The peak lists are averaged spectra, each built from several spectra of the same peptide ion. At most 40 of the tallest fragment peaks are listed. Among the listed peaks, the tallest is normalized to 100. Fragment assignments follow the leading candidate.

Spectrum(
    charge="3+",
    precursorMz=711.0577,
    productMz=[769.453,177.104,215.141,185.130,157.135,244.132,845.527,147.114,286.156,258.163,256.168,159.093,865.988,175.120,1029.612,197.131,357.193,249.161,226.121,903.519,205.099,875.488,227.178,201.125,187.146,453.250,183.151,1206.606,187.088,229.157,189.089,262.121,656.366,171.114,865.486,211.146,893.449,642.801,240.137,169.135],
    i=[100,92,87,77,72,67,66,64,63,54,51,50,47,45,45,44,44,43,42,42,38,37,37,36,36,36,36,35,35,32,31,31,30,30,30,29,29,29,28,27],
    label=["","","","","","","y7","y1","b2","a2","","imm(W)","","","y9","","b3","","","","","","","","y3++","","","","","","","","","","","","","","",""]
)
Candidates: {"VWALFNKENPSPFVEILK": "highly likely"}
Modified residues: none; Calculated mass: 2130.1514 Da; Intensity explained: 23%; Cleavages seen: 6 of 17; Protein match: DNA helicase IV (helD, P15038); Residues the ladder does not order: V1-W2, L4-N9, P10-S11, P12-E15

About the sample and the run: Origin (species): Escherichia coli. Which fragmentation method? HCD.